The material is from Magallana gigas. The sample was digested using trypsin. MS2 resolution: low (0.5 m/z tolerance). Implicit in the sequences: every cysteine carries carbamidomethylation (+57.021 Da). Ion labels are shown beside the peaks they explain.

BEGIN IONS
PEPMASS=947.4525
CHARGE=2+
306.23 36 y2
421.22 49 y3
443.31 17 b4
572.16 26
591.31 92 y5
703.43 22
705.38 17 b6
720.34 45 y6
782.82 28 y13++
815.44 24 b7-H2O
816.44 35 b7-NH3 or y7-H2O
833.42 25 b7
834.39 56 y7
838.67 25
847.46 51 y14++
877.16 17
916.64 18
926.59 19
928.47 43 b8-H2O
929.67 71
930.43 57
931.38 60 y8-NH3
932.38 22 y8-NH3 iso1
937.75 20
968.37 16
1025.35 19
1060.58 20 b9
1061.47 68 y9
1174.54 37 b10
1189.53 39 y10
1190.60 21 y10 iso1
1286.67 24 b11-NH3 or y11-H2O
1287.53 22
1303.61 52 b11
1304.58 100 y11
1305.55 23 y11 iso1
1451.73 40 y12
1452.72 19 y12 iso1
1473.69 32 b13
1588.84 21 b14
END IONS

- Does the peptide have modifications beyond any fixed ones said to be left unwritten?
  Modifications to report: none.

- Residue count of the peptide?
  16 residues.

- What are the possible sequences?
  SIELFDQINNEGLDMR
Posterior probability: 99%
Could also be: -

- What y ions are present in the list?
  y2, y3, y5, y6, y7, y9, y10, y11, y12, y13 and y14.

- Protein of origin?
  Prolyl 4-hydroxylase N-terminal domain-containing protein (A0A8W8LEK0), residues 208 to 223.